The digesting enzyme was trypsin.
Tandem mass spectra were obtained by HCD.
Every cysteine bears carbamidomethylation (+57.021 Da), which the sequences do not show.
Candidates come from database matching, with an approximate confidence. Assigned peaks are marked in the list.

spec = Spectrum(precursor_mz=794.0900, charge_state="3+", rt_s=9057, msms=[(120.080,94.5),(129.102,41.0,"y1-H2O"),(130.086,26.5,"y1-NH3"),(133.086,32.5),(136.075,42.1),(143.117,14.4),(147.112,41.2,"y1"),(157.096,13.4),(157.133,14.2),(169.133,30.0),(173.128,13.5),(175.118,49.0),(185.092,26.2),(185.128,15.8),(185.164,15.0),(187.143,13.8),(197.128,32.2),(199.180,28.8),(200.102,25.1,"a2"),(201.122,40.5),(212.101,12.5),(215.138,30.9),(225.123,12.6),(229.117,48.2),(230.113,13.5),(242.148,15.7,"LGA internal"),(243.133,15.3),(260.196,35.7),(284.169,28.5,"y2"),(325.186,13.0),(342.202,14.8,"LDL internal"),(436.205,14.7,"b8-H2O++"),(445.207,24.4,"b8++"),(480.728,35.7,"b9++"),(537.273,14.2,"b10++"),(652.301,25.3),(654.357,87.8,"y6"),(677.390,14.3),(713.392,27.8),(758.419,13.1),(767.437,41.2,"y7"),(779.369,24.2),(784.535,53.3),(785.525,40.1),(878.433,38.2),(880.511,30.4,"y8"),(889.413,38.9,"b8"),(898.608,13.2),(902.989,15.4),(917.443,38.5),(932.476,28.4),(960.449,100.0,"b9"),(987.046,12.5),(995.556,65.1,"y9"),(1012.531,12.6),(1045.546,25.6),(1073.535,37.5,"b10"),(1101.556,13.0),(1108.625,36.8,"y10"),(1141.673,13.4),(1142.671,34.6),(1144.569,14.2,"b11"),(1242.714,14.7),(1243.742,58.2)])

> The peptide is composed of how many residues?
22 residues in total.

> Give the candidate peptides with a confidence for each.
{"[+43.0058]-PSPDHIQAAIAQLDLLGALEHK": "99%"}

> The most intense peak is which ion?
Assignment for m/z 960.449: b9, i.e. the first 9 residues (PSPDHIQAA), charge 1+.

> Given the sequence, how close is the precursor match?
By calculation the m/z is 794.0922, which means an error of -2.7 ppm.

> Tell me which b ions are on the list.
b8, b9, b10 and b11.